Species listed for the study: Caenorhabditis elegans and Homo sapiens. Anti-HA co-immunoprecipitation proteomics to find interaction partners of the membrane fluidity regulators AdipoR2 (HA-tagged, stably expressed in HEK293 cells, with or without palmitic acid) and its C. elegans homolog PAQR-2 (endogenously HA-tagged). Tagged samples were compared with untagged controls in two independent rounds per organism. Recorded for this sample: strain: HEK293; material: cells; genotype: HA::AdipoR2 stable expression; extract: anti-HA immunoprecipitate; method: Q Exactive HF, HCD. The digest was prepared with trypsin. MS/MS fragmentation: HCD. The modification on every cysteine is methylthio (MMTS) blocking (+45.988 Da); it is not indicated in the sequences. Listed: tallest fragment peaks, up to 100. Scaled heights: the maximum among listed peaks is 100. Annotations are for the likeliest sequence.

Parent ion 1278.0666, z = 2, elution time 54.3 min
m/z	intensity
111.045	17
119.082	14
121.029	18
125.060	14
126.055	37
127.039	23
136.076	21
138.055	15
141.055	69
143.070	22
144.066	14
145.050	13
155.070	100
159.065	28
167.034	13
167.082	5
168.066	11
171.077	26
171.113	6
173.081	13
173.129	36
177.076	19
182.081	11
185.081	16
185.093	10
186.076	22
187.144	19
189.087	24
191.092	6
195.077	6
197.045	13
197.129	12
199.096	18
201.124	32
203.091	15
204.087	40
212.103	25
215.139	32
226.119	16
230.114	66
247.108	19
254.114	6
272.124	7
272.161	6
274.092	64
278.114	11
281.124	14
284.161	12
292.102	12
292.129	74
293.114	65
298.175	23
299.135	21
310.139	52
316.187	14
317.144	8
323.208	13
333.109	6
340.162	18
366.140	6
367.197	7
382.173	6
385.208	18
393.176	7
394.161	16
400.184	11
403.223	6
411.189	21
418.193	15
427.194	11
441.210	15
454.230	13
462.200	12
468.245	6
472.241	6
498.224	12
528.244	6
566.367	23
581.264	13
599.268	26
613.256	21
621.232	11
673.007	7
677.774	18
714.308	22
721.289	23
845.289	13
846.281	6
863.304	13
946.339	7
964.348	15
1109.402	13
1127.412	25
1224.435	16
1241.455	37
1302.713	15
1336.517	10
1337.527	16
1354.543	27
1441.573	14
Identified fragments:
136.076  immonium Y
171.113  a2
182.081  y1
292.129  y2-H2O
293.114  y2-NH3
298.175  TLT-H2O internal
299.135  STQ-H2O internal
310.139  y2
316.187  TLT internal
317.144  STQ internal
340.162  PQN internal
393.176  y3-H2O
394.161  y3-NH3
411.189  y3
418.193  TSTQ internal
427.194  PQNS internal
441.210  b4
498.224  y4
528.244  b5
581.264  b6-H2O
613.256  PQNSAD internal
714.308  b7
845.289  b8-H2O
846.281  b8-NH3
863.304  b8
946.339  b9-H2O
964.348  b9
1109.402  b10-H2O
1127.412  b10
1224.435  b11-NH3
1241.455  b11
1336.517  b12-H2O
1337.527  b12-NH3
1354.543  b12
1441.573  b13
Peptide matches: {"TPQNSADCTYNLSSTLTLTSTQY": 0.98}
Precursor mass error: -0.7 ppm | Matched intensity: 35% | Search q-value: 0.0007 | Measured neutral mass: 2554.119 Da